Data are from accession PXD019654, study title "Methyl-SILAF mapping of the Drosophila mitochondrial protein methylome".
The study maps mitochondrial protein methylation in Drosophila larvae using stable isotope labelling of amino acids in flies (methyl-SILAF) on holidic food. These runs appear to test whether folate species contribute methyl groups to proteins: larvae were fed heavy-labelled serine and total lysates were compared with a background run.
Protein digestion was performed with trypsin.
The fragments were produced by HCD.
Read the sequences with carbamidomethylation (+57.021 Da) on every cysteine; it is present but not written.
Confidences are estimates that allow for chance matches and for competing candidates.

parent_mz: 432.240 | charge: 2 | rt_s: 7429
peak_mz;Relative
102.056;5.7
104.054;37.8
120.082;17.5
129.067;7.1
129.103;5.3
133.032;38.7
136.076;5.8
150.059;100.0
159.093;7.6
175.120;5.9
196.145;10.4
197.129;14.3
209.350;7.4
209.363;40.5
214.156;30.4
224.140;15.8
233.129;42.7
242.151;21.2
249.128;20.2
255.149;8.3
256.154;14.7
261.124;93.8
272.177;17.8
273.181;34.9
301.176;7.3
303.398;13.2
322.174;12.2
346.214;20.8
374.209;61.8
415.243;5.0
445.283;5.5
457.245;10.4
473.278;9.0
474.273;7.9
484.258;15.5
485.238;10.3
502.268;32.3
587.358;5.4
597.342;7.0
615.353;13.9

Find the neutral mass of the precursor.
It comes to 862.465 Da, via (m/z − 1.00728) × 2.

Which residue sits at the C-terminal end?
Methionine, M.

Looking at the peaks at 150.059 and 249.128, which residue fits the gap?
The distance between the peaks is 99.069, which fits the residue mass of valine (V), 99.068.

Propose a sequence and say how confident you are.
#1 QIPYIVM | 0.95

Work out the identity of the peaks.
y1: 150.059
y2: 249.128
b2: 242.151
b4: 502.268
b5: 615.353
b2-H2O: 224.140
b3-NH3: 322.174
b4-H2O: 484.258
b4-NH3: 485.238
b5-H2O: 597.342
a2: 214.156
a4: 474.273
a5: 587.358
internal IPY: 374.209
internal PYIV: 473.278
immonium M: 104.054
immonium Y: 136.076

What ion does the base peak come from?
That's y1 at m/z 150.059, in other words the last residue (M), charge 1+.

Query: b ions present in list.
b2, b4 and b5.